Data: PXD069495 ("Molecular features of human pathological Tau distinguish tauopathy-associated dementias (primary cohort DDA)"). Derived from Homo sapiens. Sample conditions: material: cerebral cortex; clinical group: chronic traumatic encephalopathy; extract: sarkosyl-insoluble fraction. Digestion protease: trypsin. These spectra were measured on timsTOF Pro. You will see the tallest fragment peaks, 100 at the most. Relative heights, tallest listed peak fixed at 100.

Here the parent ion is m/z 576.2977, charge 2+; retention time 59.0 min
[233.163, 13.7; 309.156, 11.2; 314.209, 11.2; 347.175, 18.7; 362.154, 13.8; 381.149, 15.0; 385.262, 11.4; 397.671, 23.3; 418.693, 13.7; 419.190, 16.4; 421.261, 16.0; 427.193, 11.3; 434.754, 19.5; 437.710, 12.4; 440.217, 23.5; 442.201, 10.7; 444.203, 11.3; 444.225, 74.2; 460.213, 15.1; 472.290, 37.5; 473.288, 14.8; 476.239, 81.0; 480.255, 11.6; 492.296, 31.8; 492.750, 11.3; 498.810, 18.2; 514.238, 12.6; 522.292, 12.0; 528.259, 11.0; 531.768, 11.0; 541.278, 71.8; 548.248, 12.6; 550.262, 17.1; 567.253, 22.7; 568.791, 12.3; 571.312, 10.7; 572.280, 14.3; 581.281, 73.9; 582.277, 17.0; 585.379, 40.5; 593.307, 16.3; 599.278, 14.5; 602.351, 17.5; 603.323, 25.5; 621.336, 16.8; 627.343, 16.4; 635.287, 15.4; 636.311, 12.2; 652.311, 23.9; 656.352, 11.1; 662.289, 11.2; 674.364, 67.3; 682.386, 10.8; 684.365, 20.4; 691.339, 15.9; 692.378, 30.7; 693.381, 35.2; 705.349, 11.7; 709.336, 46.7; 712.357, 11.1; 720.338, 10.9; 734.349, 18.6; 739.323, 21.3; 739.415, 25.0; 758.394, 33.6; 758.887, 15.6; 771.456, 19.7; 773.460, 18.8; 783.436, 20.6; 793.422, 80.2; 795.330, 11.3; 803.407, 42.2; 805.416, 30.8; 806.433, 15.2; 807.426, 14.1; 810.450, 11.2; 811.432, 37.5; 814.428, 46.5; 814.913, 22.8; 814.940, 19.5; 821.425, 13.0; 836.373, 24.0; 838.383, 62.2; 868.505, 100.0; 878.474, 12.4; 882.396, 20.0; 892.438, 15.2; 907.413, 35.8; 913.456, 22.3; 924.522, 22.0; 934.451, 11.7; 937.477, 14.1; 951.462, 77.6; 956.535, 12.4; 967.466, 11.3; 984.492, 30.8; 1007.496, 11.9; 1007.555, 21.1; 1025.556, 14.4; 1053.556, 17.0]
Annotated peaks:
y4 444.225
y5 581.281
y6 709.336
y7 838.383
y8 951.462
y8++ 476.239
b3 314.209
b5 571.312
b7 805.416
y4-NH3 427.193
y8-NH3 934.451
b6-NH3 691.339
Putative IDs:
1) TVLEQHPDGR, 0.99
Modifications: none | Formula: C48H78N16O17 | Theoretical neutral mass: 1150.5731 Da | Explained intensity: 21% | Cleavages seen: 6 of 9 | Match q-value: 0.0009 | Measured neutral mass: 1150.581 Da | Peptide ends: one end was not made by the enzyme | Residues whose order the peaks leave open: T1-V2, D8-R10